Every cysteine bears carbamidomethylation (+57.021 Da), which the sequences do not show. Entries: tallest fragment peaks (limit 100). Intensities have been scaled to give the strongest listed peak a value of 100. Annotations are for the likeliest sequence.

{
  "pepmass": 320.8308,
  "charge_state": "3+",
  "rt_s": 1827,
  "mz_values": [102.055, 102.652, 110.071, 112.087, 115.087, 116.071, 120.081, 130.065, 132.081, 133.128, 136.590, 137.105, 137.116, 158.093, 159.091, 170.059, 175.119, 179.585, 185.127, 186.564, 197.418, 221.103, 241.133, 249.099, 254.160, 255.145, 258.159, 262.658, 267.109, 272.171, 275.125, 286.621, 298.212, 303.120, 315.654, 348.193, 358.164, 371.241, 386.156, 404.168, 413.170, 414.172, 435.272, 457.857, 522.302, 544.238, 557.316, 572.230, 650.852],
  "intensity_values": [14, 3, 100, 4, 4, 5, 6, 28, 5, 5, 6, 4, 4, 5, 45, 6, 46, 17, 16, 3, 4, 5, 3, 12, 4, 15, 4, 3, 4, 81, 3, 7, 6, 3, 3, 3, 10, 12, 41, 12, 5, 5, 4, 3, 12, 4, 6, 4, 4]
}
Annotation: a1+ at 102.055, imm. H at 110.071, imm. R-NH3 at 112.087, y2++ at 136.590, y1-NH3+ at 158.093, imm. W at 159.091, y1+ at 175.119, b2-H2O+ at 249.099, y2-H2O+ at 254.160, y2-NH3+ at 255.145, b2+ at 267.109, y2+ at 272.171, int HH at 275.125, b4-H2O++ at 286.621, y3+ at 371.241, b3-H2O+ at 386.156, b3+ at 404.168, y4+ at 557.316, b4-H2O+ at 572.230
Peptide matches: {"EHHWVPR": "98%"}
PTMs: none
Elemental formula: C44H61N15O10
Backbone bonds with an ion: 5 of 6
Precursor neutral mass: 959.471 Da

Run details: This one is from Homo sapiens. The sample: material: cultured cells; method: SILAC triplex (light, medium, heavy), Q Exactive HCD DDA; mixed cell types: embryonic stem cells, embryonic stem cell-derived MSC, bone marrow-derived MSC; extract: nuclear protein fraction; fraction: 8. Digestion was done with trypsin. Acquired with HCD fragmentation.